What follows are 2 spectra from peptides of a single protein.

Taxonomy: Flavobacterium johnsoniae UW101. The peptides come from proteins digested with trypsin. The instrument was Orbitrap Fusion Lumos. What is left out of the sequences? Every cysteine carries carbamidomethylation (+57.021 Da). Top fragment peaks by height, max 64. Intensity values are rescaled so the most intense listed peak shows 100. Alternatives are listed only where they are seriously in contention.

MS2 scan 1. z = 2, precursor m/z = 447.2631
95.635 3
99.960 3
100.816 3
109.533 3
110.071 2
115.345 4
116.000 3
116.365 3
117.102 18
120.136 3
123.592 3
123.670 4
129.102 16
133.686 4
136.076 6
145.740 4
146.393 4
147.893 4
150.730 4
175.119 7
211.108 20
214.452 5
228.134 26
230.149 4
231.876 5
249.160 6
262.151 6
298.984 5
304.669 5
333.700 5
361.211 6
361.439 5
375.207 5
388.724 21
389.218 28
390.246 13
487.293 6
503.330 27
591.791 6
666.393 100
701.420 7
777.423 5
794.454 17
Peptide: VQYIKSR (almost certain)
Ions assigned: 666.39 y5, 389.22 y6-NH3^2+, 503.33 y4, 228.13 b2, 388.72 y6-H2O^2+, 211.11 b2-NH3, 794.45 y6, 390.25 y3, 175.12 y1, 136.08 Y immonium, 262.15 y2, 777.42 y6-NH3, 333.70 y5^2+

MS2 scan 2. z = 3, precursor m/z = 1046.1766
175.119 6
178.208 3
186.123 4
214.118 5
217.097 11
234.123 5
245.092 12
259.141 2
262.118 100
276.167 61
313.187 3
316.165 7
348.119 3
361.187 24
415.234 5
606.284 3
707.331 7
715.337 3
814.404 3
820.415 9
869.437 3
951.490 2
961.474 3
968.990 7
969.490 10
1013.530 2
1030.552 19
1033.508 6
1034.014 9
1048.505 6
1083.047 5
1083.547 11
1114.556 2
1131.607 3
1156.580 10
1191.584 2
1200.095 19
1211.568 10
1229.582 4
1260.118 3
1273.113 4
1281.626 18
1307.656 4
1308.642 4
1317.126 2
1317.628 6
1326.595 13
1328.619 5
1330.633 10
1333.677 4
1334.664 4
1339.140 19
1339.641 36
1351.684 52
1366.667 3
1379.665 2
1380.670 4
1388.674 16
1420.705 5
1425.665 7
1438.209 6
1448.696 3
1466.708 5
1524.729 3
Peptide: FNVVDYSFVETVNRDGYTPILTTNDTR (almost certain)
Ions assigned: 262.12 b2, 276.17 y2, 1351.68 y12, 1339.64 y23^2+ 13C, 361.19 b3, 1030.55 y9, 1339.14 y23^2+, 1200.10 y21^2+, 1281.63 y22^2+, 1388.67 y24^2+, 245.09 b2-NH3, 1083.55 y19^2+ 13C, 1156.58 y20^2+, 1330.63 y23-NH3^2+, 969.49 y17^2+ 13C, 820.42 y7, 1034.01 y18^2+ 13C, 968.99 y17^2+, 707.33 y6, 1033.51 y18^2+, 1438.21 y25^2+, 175.12 y1, 1083.05 y19^2+, 234.12 a2, 1466.71 y13, 214.12 internal NV, 1273.11 y22-NH3^2+, 1334.66 y12-NH3, 186.12 internal NV-CO, 1333.68 y12-H2O, 1307.66 b23-H2O^2+, 1448.70 y13-H2O, 606.28 y5, 1131.61 y10, 313.19 internal NVV, 1191.58 y21-NH3^2+, 259.14 y2-NH3, 1013.53 y9-NH3, 1379.67 y24-H2O^2+

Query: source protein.
Chitinase ChiA (chiA, A5FB63).